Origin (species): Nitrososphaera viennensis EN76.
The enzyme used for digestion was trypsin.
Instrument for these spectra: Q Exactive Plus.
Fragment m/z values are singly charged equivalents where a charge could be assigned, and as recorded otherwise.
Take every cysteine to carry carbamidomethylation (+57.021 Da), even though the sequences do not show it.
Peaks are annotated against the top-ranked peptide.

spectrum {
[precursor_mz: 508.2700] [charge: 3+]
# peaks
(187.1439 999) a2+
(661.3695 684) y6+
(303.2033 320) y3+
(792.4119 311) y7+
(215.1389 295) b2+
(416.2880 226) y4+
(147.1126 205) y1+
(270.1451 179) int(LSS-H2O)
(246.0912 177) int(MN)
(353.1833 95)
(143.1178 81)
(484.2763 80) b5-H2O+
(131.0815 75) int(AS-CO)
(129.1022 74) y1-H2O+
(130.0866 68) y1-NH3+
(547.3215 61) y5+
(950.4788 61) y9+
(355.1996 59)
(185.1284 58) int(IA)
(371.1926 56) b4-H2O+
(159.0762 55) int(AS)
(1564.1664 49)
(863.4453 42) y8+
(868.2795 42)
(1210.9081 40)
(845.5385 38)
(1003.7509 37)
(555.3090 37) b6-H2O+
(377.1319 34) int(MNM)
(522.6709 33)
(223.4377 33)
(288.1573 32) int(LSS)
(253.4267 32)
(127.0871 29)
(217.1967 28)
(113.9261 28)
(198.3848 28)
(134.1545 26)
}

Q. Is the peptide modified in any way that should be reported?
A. Nope.

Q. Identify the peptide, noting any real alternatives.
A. TLSSIASAMNMIGVK
Confidence: 0.99
Not ruled out: none

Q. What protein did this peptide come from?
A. Uncharacterized aminotransferase OR putativesoluble hydrogenase, small subunit (NVIE_011960, A0A060HFQ8), residues 350 to 364.

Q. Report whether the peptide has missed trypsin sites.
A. No missed sites.

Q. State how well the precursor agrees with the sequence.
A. The error is -0.9 ppm, given a calculated m/z of 508.2704.